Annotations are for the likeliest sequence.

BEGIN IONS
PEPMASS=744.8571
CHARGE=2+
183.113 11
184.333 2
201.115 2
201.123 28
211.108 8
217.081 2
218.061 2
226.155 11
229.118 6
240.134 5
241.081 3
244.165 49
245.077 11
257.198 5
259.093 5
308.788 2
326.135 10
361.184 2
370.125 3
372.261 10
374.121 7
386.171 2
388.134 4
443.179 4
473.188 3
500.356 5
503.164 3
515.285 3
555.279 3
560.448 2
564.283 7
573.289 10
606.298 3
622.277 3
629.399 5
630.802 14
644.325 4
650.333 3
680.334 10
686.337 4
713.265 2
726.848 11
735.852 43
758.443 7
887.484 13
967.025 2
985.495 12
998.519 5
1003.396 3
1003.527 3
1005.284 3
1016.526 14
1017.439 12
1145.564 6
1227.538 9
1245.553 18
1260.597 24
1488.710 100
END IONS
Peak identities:
244.165	y2 +PK
372.261	y3 +K
500.356	y4 +K
629.399	y5 +E
758.443	y6 +E
887.484	y7 +E
1016.526	y8 +E
1145.564	y9 +E
573.289	y9++
1260.597	y10 +D
630.802	y10++
680.334	y11++ +V
229.118	b2 +EV
473.188	b4 +DE
1245.553	b10
226.155	y2-H2O
998.519	y8-H2O
564.283	y9-H2O++
211.108	b2-H2O
326.135	b3-H2O
713.265	b6-H2O
1227.538	b10-H2O
201.123	a2
735.852	p-H2O++
1488.710	p
217.081	DE-CO internal
241.081	EE-H2O internal
245.077	DE internal
257.198	KK internal
259.093	EE internal
370.125	EEE-H2O internal
374.121	DEE internal
388.134	EEE internal
503.164	DEEE internal
515.285	EEKK internal
Likeliest peptide: EVDEEEEEKKPK - very strong
PTMs: none | Elemental formula: C62H101N15O27 | Calculated monoisotopic mass: 1487.6991 Da | Mass error: +0.3 ppm | Matched intensity: 82% | Taxon: Saccharomyces cerevisiae | Residues the ladder does not order: P11-K12

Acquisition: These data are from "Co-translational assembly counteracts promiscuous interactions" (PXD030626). The sample comes from Saccharomyces cerevisiae. Conditions of this sample: material: affinity pull-down eluate. The digest was prepared with trypsin. Note that the instrument was Orbitrap Fusion Lumos. The software merged each recognised isotope cluster into one peak at charge 1.